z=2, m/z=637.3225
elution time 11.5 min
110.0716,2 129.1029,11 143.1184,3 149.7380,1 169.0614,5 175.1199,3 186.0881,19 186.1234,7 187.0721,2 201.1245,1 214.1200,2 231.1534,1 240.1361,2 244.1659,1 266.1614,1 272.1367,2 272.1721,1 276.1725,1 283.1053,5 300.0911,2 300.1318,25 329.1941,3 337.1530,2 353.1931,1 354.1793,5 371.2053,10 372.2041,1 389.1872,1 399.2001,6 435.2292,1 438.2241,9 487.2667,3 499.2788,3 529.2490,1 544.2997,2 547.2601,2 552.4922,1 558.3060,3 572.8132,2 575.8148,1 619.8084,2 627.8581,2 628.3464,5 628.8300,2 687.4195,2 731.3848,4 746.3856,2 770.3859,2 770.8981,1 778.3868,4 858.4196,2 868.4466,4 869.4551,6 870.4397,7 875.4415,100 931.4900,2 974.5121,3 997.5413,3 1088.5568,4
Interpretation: GQNVPGYASAPGR, secure, 99%
PTMs: none
Formula: C54H84N18O18
Backbone bonds with an ion: 8 of 12
Source protein: Af2391 predicted (DEACI_1023, A0A8S0X3Y9)
Residues: 25-37
Taxon: Acididesulfobacillus acetoxydans
Measured neutral mass: 1272.630 Da
Residues the ladder does not order: G1-Q2, G6-Y7, S9-A10, P11-G12
Identified fragments: 169.0614 b2-NH3, 175.1199 y1, 186.0881 b2, 186.1234 int. NV-CO, 214.1200 int. NV, 272.1367 a3, 283.1053 b3-NH3, 300.1318 b3, 329.1941 y3, 371.2053 a4, 389.1872 int. PGYA, 399.2001 b4, 438.2241 y9²⁺, 487.2667 y5, 558.3060 y6, 778.3868 y8, 858.4196 y9-NH3, 875.4415 y9, 974.5121 y10, 1088.5568 y11

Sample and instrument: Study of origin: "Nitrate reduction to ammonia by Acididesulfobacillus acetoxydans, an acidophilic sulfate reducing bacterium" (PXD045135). The sample was taken from Acididesulfobacillus acetoxydans. The sample: strain: DSM 29876; material: cells; medium: anoxic basal medium with glycerol and yeast extract; time: mid-exponential phase; treatment: sulfate as electron acceptor (20 mM sulfate). Digestion: trypsin. Instrument used: Orbitrap Exploris 480. Fragmentation used: HCD.